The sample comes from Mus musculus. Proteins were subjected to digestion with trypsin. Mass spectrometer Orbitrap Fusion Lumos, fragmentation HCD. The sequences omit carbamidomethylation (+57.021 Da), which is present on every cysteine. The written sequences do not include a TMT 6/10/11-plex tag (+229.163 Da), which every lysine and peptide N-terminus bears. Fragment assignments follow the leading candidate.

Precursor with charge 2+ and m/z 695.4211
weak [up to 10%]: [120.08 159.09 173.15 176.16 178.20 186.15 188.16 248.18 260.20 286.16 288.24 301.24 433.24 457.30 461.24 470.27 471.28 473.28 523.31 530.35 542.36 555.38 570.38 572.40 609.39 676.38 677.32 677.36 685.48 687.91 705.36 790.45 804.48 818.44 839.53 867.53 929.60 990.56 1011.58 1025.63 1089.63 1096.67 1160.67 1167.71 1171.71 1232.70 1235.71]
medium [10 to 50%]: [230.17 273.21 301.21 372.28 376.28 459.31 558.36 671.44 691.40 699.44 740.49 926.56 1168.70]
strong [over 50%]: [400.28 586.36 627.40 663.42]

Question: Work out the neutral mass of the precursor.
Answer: Subtract 1.00728 from the m/z and multiply the result by 2: 1388.828 Da.

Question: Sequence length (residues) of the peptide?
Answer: It has 8 residues.

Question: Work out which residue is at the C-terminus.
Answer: K, that is, lysine.

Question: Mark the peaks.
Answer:
* 376.28 = y1 +K
* 523.31 = y2 +M(ox)
* 691.40 = y4 +PA
* 804.48 = y5 +L
* 990.56 = y6 +W
* 1089.63 = y7 +V
* 301.21 = b1 +A
* 400.28 = b2 +V
* 586.36 = b3 +W
* 699.44 = b4 +L
* 867.53 = b6 +PA
* 459.31 = y2-CH4SO
* 530.35 = y3-CH4SO
* 627.40 = y4-CH4SO
* 740.49 = y5-CH4SO
* 926.56 = y6-CH4SO
* 1025.63 = y7-CH4SO
* 273.21 = a1
* 372.28 = a2
* 558.36 = a3
* 671.44 = a4
* 839.53 = a6
* 663.42 = precursor-CH4SO++
* 286.16 = internal VW
* 159.09 = immonium W
* 230.17 = cleaved tag

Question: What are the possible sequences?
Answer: AVWLPAM(ox)K (almost certain, 99%)

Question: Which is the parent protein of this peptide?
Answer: AP-1 complex subunit beta-1 (Ap1b1, O35643), residues 718 to 725.

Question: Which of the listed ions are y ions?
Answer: y1, y2, y4, y5, y6 and y7.

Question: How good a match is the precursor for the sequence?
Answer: Since the calculated m/z is 695.4201, the error works out to +1.5 ppm.